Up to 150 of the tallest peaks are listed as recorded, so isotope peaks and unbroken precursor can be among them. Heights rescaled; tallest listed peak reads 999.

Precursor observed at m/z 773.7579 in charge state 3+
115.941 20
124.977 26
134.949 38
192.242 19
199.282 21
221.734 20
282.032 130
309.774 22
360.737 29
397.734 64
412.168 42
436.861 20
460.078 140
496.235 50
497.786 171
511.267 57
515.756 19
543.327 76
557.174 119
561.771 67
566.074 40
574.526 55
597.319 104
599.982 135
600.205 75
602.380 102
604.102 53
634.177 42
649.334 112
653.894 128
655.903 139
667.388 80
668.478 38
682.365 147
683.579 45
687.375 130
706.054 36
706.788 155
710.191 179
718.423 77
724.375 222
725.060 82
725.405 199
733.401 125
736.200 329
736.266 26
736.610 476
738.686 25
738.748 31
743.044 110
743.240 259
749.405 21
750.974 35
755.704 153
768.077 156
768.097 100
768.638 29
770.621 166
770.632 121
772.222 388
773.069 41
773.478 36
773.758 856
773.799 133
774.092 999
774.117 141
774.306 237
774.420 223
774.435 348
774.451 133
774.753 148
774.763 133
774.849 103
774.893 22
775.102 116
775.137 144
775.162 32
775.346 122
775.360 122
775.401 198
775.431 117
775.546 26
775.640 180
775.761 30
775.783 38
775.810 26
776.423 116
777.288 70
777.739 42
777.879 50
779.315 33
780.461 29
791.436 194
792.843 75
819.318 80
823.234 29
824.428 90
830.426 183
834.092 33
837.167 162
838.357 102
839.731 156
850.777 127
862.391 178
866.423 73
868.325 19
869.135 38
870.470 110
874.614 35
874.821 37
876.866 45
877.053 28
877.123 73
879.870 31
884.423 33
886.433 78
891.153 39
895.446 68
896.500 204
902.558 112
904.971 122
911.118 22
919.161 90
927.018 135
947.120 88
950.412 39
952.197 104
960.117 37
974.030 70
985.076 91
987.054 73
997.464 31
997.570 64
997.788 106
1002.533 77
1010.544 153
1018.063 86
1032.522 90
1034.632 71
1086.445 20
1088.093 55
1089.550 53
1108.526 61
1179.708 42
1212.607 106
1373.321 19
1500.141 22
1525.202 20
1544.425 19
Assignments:
m/z 511.267: y(4)
m/z 884.423: y(7) +EMI
m/z 1212.607: y(10) +AKE
m/z 1010.544: y(17)²⁺
m/z 497.786: b(9)²⁺
m/z 653.894: b(12)²⁺ +IAK
m/z 718.423: b(13)²⁺ +E
m/z 866.423: y(7)-H2O
m/z 830.426: y(14)-NH3²⁺
m/z 896.500: b(16)-NH3²⁺
m/z 768.077: p-NH3³⁺
m/z 773.758: p³⁺
m/z 774.092: p³⁺ M+1
m/z 774.420: p³⁺ M+2
m/z 774.753: p³⁺ M+3
Suggested sequence: SLVNKTTHLIAKEEMIHNLQ
Match probability: 0.80
Measured neutral mass: 2318.252 Da

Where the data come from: The sample originates from Mus musculus. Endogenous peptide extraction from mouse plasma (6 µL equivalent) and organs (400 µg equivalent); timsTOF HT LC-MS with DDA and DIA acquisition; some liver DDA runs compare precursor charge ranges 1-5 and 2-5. Sample details: material: liver; extract: endogenous peptide extract. The peptides were measured without protease digestion. Source instrument: timsTOF HT.